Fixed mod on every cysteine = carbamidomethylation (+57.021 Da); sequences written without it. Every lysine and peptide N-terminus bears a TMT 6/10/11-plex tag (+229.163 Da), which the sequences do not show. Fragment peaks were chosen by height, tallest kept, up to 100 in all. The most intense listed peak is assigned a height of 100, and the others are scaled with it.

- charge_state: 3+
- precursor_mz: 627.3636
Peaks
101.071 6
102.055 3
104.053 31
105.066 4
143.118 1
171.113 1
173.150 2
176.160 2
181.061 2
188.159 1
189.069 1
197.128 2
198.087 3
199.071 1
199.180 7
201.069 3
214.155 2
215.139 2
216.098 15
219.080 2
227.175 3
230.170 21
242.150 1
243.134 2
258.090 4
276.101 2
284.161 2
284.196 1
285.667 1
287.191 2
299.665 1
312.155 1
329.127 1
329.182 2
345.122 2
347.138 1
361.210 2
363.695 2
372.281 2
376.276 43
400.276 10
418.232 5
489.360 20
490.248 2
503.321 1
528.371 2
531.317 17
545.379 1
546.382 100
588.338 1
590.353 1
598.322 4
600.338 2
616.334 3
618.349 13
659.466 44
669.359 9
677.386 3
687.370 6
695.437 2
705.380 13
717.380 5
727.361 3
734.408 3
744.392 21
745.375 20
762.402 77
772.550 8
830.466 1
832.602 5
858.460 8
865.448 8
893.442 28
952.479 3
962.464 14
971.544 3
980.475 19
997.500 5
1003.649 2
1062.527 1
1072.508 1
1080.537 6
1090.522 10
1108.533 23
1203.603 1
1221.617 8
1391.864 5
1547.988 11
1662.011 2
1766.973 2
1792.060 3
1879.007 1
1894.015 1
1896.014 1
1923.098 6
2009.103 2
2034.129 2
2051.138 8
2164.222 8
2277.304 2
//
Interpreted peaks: 376.276 y1; 489.360 y2; 546.382 y3; 659.466 y4; 772.550 y5; 287.191 b1; 400.276 b2; 531.317 b3; 618.349 b4; 705.380 b5; 762.402 b6; 893.442 b7; 980.475 b8; 1108.533 b9; 1221.617 b10; 528.371 y3-H2O; 600.338 b4-H2O; 687.370 b5-H2O; 744.392 b6-H2O; 962.464 b8-H2O; 1090.522 b9-H2O; 1203.603 b10-H2O; 372.281 a2; 503.321 a3; 590.353 a4; 677.386 a5; 734.408 a6; 865.448 a7; 952.479 a8; 1080.537 a9; 143.118 int IG-CO; 171.113 int IG; 189.069 int GM; 198.087 int SQ-H2O; 199.180 int LI-CO; 201.069 int MS-H2O; 214.155 int QL-CO; 216.098 int SQ; 219.080 int MS; 227.175 int LI; 242.150 int QL; 258.090 int SGM-H2O; 276.101 int SGM; 284.196 int LIG; 329.127 int MSQ-H2O; 329.182 int SQL; 347.138 int MSQ; 101.071 imm Q; 104.053 imm M; 230.170 intact tag
First choice: GLMSSGMSQLIGLK
ID confidence: 99%
Could also be: none
Formula: C76[13C]8H148N18[15N]2O23S2
Mass error: +0.7 ppm
Backbone bonds with an ion: 13 of 13
Protein match: Plakophilin-1 (PKP1, Q13835)
Location: 580-593
Taxon: Homo sapiens
Order taken from the database: none

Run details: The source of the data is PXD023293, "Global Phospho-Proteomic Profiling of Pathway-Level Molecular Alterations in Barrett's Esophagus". Organism: Homo sapiens. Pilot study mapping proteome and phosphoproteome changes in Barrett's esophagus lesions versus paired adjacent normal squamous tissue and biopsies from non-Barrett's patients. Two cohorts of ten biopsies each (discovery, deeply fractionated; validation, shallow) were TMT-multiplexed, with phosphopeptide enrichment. Sample conditions: material: esophageal biopsy; multiplexed: Barrett's esophagus, paired adjacent normal and non-Barrett's control biopsies. Digestion protease: trypsin. For these measurements the instrument was Q Exactive HF-X. Charge deconvolution was applied to those fragments whose charge was readable.